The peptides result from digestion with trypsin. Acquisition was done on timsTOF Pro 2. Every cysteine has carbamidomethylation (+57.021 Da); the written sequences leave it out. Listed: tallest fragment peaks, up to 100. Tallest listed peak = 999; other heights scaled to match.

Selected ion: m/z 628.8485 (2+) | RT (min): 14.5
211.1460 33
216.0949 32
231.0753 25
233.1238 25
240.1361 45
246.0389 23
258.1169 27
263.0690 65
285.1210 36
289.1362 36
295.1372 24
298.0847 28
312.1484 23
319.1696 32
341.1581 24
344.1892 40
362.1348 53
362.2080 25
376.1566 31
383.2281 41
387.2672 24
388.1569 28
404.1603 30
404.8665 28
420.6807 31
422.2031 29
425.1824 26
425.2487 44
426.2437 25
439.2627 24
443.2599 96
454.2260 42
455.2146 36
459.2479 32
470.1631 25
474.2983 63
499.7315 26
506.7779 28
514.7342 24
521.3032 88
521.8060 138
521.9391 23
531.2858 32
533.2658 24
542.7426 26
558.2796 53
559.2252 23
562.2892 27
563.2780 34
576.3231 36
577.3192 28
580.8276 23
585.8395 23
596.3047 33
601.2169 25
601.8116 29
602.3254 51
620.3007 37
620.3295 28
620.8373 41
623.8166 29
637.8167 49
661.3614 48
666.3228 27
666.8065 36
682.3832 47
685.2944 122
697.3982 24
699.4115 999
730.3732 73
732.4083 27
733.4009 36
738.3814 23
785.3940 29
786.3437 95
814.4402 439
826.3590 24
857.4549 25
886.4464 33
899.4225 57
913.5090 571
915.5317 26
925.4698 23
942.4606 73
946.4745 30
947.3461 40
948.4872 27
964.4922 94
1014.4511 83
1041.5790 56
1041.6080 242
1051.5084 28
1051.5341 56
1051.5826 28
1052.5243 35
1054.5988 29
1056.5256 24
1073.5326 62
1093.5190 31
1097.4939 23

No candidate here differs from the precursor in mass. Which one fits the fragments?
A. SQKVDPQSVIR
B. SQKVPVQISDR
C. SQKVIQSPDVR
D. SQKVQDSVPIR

Result: A, SQKVDPQSVIR.

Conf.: 99%
Explained peaks: y3 (387.2672), y4 (474.2983), y6 (699.4115), y7 (814.4402), y8 (913.5090), y9 (1041.6080), y9²⁺ (521.3032), b2 (216.0949), b3 (344.1892), b4 (443.2599), b5 (558.2796), y6-NH3 (682.3832), y10-H2O²⁺ (576.3231), b4-H2O (425.2487), b6-H2O²⁺ (319.1696), prec-NH3²⁺ (620.3295)